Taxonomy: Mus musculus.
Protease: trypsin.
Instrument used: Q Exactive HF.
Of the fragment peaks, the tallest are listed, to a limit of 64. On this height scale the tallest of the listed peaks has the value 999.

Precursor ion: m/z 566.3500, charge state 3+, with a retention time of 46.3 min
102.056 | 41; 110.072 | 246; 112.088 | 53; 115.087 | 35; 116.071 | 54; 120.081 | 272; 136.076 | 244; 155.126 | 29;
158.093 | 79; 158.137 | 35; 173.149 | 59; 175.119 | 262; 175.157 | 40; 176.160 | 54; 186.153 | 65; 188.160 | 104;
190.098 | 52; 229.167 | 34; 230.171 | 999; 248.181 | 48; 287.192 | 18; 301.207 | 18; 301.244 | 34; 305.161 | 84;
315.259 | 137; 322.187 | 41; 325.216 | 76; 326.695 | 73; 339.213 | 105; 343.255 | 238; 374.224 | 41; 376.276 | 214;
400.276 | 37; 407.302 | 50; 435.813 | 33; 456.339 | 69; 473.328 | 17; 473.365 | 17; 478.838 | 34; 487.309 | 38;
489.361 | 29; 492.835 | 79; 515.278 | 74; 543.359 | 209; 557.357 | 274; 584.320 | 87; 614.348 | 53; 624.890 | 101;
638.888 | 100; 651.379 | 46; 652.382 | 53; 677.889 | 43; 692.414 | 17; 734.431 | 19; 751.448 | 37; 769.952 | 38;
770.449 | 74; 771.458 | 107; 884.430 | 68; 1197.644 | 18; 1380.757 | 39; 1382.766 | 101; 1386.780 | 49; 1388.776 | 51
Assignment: (+229.16)-IIK(+229.16)GNEYVFR
Reliability: highly likely
Alternatives: none close
Theoretical neutral mass: 1696.0078 Da
Precursor error: +12.0 ppm
Explained intensity: 55%
From protein: Titin (Ttn, A2ASS6)
Location: 28819-28828
Organism: Mus musculus
Precursor neutral mass: 1696.028 Da
Order not fixed by the main ion series: none
Annotation: 102.056 E immonium, 112.088 R-NH3 immonium, 120.081 F immonium, 136.076 Y immonium, 158.093 y1-NH3, 175.119 y1, 230.171 tag ion, 305.161 y2-NH3, 315.259 a1, 322.187 y2, 343.255 b1, 407.302 b3^2+, 435.813 b4^2+, 456.339 b2, 492.835 b5^2+, 557.357 b6^2+, 584.320 y4, 638.888 b7^2+, 677.889 y9^2+, 884.430 y7